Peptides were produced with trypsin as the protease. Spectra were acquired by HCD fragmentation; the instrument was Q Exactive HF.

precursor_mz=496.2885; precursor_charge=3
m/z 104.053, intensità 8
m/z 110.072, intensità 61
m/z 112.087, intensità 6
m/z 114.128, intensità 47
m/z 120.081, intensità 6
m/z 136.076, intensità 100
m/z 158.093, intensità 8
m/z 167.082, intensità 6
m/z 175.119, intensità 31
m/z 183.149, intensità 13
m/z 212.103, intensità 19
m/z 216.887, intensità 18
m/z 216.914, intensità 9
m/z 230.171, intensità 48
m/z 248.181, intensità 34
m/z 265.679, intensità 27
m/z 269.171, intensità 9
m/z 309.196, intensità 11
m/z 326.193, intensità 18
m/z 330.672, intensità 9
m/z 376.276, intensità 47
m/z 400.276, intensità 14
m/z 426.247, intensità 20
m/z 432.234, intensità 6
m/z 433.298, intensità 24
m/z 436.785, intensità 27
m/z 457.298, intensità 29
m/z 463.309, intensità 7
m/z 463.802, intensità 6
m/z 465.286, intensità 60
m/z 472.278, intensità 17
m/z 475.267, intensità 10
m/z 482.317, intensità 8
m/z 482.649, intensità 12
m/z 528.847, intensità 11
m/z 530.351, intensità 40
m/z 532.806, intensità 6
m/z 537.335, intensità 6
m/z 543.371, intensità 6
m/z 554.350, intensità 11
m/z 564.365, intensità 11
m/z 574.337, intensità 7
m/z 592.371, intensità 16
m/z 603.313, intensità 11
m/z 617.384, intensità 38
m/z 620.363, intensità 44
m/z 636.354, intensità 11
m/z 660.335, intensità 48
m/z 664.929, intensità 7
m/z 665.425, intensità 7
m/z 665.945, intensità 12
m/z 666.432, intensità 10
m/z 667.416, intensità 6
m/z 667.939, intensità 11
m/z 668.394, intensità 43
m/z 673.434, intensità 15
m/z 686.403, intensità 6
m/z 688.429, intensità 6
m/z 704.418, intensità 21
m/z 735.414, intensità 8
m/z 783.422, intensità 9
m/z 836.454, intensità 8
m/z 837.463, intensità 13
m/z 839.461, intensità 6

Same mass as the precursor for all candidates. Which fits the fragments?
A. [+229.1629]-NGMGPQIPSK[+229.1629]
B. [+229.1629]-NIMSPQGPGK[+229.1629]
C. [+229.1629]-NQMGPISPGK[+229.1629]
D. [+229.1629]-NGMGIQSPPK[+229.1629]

(C)
In terms of matched b and y ions, the counts are 3 for A, 5 for B, 8 for C and 1 for D.

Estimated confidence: near certain, 99%
Ions assigned: imm(M) at 104.05, whole tag at 230.17, y3++ at 265.68, y4++ at 309.20, y1 at 376.28, y2 at 433.30, y3 at 530.35, b3 at 603.31, y4 at 617.38, b4 at 660.34